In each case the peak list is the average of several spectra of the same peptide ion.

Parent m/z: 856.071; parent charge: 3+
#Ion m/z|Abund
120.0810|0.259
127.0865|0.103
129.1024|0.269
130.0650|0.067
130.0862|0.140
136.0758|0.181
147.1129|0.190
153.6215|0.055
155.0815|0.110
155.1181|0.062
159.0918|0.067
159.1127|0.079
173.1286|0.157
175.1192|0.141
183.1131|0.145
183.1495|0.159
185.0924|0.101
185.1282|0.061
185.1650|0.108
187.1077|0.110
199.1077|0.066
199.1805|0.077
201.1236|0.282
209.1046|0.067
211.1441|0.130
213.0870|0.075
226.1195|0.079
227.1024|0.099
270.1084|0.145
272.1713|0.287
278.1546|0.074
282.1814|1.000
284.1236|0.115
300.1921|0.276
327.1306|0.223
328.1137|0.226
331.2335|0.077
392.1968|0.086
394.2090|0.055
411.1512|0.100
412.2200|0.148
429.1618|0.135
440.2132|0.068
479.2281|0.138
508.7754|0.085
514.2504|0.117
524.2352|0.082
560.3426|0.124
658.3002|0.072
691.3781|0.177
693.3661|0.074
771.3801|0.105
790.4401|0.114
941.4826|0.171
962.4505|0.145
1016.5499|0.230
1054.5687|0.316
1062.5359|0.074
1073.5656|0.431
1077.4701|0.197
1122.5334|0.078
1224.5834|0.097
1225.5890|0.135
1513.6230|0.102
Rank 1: LSVLPDDTLVC(+57.02)C(+57.02)AHEYTLSNMK [90%]
Calculated monoisotopic mass: 2565.1913 Da
Assignments: y1 +K (147.11); y2 +M (278.15); y3 +N (392.20); y4 +S (479.23); y6 +TL (693.37); y9 +HEY (1122.53); y12 +C(+57.02)C(+57.02)A (1513.62); y18 2+ (1077.47); b2 +LS (201.12); b3 +V (300.19); y1-H2O (129.10); y1-NH3 (130.09); b2-H2O (183.11); b3-H2O (282.18); a2 (173.13); internal-PDD (328.11); internal-PDDT (429.16); imm Y (136.08)

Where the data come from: organism=Escherichia coli. Fragmentation = HCD.